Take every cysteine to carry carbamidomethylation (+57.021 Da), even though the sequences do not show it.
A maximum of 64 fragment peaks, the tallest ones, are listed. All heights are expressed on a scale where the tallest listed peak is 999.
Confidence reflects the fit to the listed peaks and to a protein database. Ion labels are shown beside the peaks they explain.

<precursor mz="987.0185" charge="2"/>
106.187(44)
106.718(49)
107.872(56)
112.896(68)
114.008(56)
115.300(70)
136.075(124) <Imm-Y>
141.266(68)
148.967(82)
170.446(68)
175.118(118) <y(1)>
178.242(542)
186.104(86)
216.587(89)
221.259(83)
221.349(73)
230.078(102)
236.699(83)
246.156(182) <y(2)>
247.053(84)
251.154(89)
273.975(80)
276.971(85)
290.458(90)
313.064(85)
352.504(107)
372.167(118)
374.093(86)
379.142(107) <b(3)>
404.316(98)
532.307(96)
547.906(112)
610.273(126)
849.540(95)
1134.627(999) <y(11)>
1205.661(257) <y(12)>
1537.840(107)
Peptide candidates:
#1 AFCYLLAPPLAALNPDAR 0.90
Mods: only the fixed ones
Chemical formula: C91H141N23O24S
Calculated monoisotopic mass: 1972.0241 Da
Bond coverage: 5 of 17
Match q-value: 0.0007
Organism: Prevotella intermedia

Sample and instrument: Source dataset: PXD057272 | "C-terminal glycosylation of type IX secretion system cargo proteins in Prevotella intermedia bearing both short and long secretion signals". The sample is from Prevotella intermedia ATCC 25611 = DSM 20706. The sample: strain: ATCC 25611; medium: brain-heart infusion and tryptic soy broth with hemin, vitamin K and cysteine; time: 24 h growth. Protein digestion was performed with trypsin. The mass spectrometer used for acquisition was Orbitrap Fusion Lumos.